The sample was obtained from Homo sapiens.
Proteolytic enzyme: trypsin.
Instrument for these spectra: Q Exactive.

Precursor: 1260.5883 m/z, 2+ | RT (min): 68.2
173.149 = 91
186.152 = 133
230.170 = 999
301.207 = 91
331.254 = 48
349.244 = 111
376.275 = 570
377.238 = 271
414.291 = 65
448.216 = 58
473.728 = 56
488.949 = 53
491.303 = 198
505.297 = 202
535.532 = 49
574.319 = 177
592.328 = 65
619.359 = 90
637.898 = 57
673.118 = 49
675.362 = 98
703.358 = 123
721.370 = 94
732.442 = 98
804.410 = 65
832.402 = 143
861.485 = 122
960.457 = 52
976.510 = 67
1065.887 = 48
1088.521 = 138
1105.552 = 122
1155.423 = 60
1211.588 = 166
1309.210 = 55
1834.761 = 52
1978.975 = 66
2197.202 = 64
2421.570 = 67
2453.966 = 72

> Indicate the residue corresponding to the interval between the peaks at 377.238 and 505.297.
The match is glutamine (Q): gap 128.059, residue mass 128.059.

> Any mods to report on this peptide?
Yes, this peptide carries a TMT 6/10/11-plex tag on the N-terminus, phosphorylation on S3 and a TMT 6/10/11-plex tag on K16.

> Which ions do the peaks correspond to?
230.170 whole tag, 376.275 y1, 377.238 b1, 505.297 b2, 491.303 y2, 574.319 b3-H3PO4, 1211.588 precursor-H3PO4²⁺, 832.402 b5-H3PO4, 1088.521 b7-H3PO4, 703.358 b4-H3PO4, 861.485 y5, 1105.552 y7, 349.244 a1, 732.442 y4, 619.359 y3, 976.510 y6, 960.457 b6-H3PO4

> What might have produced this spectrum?
[TMT6plex]-FQS[Phospho]EEQQQTEDELQDK[TMT6plex]
Assignment confidence: probable
Lower-ranked matches: none close

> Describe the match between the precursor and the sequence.
Computed m/z 1260.5808, giving +5.9 ppm error.

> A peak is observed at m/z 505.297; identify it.
m/z 505.297: b2, the first 2 residues (FQ), charge 1+.

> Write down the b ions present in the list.
b1 and b2.

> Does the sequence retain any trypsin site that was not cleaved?
No site was missed.